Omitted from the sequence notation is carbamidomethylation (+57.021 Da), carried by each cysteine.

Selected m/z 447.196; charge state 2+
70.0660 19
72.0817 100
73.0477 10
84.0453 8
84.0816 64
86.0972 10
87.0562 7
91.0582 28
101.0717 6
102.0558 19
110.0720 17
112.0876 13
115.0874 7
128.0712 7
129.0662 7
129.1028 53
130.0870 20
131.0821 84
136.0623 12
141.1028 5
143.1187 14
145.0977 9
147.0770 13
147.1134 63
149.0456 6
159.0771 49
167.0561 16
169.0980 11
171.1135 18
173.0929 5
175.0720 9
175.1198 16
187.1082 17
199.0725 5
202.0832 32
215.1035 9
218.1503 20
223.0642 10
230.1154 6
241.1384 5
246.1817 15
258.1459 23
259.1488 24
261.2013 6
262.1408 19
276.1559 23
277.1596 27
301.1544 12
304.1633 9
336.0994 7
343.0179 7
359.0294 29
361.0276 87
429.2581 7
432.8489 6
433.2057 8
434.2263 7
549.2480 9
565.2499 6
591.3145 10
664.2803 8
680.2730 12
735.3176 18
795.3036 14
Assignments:
* 147.1134 = y1 +K
* 218.1503 = y2 +A
* 434.2263 = y4 +SE
* 549.2480 = y5 +D
* 664.2803 = y6 +D
* 735.3176 = y7 +A
* 159.0771 = b2 +SA
* 230.1154 = b3 +A
* 129.1028 = y1-H2O
* 130.0870 = y1-NH3
* 131.0821 = a2
* 84.0453 = imm E-H2O
* 84.0816 = imm K-NH3
* 102.0558 = imm E
Ranked matches:
* SAADDSEAK: 99%
Formula: C34H56N10O18 | Monoisotopic mass: 892.3774 Da | Explained intensity: 35% | Cleavages seen: 6 of 8 | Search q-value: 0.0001 | Protein match: Nucleoprotein TPR (TPR, P12270) | Species: Homo sapiens

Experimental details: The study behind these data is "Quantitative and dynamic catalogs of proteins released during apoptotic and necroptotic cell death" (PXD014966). Sampled organism(s): Homo sapiens. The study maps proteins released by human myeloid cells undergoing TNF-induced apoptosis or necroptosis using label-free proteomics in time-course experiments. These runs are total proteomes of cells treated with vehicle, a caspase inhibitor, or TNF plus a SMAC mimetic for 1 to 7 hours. Recorded for this sample: time: 7 h; method: label-free. Enzyme used for proteolysis: trypsin. Fragmented using HCD.